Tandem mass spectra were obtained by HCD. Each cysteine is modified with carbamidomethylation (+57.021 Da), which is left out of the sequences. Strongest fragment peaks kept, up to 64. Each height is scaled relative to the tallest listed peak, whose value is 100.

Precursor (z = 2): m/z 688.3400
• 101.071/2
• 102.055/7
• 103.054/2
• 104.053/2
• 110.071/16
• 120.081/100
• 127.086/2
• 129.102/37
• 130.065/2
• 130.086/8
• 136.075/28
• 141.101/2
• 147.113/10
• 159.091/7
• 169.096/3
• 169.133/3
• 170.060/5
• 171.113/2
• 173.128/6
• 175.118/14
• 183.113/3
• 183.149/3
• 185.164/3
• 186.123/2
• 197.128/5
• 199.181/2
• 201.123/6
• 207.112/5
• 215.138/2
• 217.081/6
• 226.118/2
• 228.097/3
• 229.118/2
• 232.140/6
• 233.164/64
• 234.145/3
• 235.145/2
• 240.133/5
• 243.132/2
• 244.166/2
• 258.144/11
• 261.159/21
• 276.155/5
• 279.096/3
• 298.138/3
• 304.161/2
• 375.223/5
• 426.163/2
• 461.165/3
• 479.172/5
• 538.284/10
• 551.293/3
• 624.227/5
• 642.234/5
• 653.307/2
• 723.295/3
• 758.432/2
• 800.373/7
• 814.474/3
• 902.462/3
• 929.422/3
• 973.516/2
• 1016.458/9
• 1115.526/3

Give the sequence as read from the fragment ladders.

A neutral mass of 1374.665 Da follows from the precursor at m/z 688.3400 with charge 2+.

y-ion series, C-terminus onward, starting at 19.018 (water plus a proton):
y1 147.113: +128.095 = K
y2 276.155: +129.042 = E
y3 375.223: +99.068 = V
y4 538.284: +163.061 = Y
y5 653.307: +115.023 = D
y6 800.373: +147.066 = F
y7 929.422: +129.049 = E
y8 1016.458: +87.036 = S
y9 1115.526: +99.068 = V
End of the y ladder to MH+: 260.15 = a gap that fits F + L/I (order open)

What the steps support is (260.15 Da)VSEFDYVEK; they leave the rest open.

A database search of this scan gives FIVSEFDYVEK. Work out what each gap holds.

FI accounts for the 260.15 gap (calc. 260.152).
The peptide's calculated mass is 1374.671 Da.

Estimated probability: 0.99
Fragment assignments: Imm-E = 102.055, Imm-F = 120.081, y1-H2O = 129.102, y1-NH3 = 130.086, Imm-Y = 136.075, y1 = 147.113, int VE-CO = 201.123, int SE = 217.081, int VE = 229.118, a2 = 233.164, y2-H2O = 258.144, b2 = 261.159, y2 = 276.155, int DY = 279.096, y3 = 375.223, int FDY = 426.163, y4 = 538.284, y5 = 653.307, y6 = 800.373, y7 = 929.422, y8 = 1016.458, y9 = 1115.526